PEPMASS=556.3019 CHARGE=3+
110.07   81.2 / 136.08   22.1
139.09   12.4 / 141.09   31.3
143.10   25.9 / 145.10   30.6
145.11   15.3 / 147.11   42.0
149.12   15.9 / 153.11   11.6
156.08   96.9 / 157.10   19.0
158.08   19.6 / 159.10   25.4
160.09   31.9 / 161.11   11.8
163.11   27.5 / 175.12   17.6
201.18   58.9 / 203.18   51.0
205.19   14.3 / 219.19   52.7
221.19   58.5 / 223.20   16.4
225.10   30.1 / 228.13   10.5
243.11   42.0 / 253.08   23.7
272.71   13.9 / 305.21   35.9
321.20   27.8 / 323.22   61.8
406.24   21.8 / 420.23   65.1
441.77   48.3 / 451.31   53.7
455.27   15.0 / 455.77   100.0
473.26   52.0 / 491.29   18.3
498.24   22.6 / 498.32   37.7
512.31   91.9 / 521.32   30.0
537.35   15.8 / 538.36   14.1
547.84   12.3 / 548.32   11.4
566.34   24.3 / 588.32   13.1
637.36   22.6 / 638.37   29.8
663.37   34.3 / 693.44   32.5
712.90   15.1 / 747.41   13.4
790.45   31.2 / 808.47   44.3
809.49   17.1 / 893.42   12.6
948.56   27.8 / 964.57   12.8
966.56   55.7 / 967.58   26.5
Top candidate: (itraq8)-WGTEDK(itraq8)VSH
Chance of being right: 0.99
Other possibilities: none in contention
Molecular formula: C60[13C]14H115N19[15N]2O22
Explained intensity: 17%
Bonds covered: 6 of 8
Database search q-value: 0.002
Precursor neutral mass: 1665.884 Da
Peptide ends: one end was not made by the enzyme
Order taken from the database: T3-D5
What each peak is:
110.07 imm. H
156.08 y1
225.10 y2-H2O
243.11 y2
491.29 b1
548.32 b2
663.37 b6++
712.90 b7++
747.41 b8-H2O++
893.42 b5

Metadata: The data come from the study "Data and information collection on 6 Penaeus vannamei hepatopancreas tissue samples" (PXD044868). Sample origin: Penaeus vannamei. Recorded for this sample: material: hepatopancreas; treatment: white spot syndrome virus infection; time: 12 h post infection. The digesting enzyme was trypsin. MS instrument: Q Exactive HF.